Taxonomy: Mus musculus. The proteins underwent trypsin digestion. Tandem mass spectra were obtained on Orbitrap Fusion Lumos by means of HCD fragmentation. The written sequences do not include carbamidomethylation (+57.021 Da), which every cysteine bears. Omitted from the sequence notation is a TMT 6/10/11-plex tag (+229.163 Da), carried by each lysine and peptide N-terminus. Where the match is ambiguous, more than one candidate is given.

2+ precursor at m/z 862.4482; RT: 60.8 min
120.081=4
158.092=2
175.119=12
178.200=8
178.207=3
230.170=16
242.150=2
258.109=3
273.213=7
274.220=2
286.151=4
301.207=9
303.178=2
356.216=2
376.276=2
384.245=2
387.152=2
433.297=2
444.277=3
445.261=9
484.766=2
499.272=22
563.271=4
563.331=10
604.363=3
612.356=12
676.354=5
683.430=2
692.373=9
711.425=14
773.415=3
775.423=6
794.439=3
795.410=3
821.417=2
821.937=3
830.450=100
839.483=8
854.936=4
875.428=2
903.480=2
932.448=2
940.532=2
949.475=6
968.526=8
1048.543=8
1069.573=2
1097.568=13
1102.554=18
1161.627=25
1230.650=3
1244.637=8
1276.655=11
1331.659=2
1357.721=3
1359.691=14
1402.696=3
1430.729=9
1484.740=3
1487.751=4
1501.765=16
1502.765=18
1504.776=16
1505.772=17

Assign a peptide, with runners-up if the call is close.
{"AM(ox)DLVQEEFLQR": "high"}

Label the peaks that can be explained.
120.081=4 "imm(F)"
158.092=2 "y1-NH3"
175.119=12 "y1"
178.200=8 "?"
178.207=3 "?"
230.170=16 "tag ion"
242.150=2 "?"
258.109=3 "?"
273.213=7 "a1"
274.220=2 "?"
286.151=4 "y2-NH3"
301.207=9 "b1"
303.178=2 "y2"
356.216=2 "?"
376.276=2 "?"
384.245=2 "b2-CH4SO"
387.152=2 "int QEE"
433.297=2 "?"
444.277=3 "?"
445.261=9 "?"
484.766=2 "?"
499.272=22 "b3-CH4SO"
563.271=4 "b3"
563.331=10 "y4"
604.363=3 "?"
612.356=12 "b4-CH4SO"
676.354=5 "b4"
683.430=2 "?"
692.373=9 "y5"
711.425=14 "b5-CH4SO"
773.415=3 "?"
775.423=6 "b5"
794.439=3 "?"
795.410=3 "?"
821.417=2 "y6"
821.937=3 "?"
830.450=100 "precursor-CH4SO 2+"
839.483=8 "b6-CH4SO"
854.936=4 "?"
875.428=2 "?"
903.480=2 "b6"
932.448=2 "y7-NH3"
940.532=2 "?"
949.475=6 "y7"
968.526=8 "b7-CH4SO"
1048.543=8 "y8"
1069.573=2 "?"
1097.568=13 "b8-CH4SO"
1102.554=18 "?"
1161.627=25 "y9"
1230.650=3 "?"
1244.637=8 "b9-CH4SO"
1276.655=11 "y10"
1331.659=2 "?"
1357.721=3 "b10-CH4SO"
1359.691=14 "y11-CH4SO"
1402.696=3 "?"
1430.729=9 "?"
1484.740=3 "?"
1487.751=4 "?"
1501.765=16 "?"
1502.765=18 "?"
1504.776=16 "?"
1505.772=17 "?"

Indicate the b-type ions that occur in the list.
b1, b3, b4, b5 and b6.

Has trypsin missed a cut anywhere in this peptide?
The peptide contains none.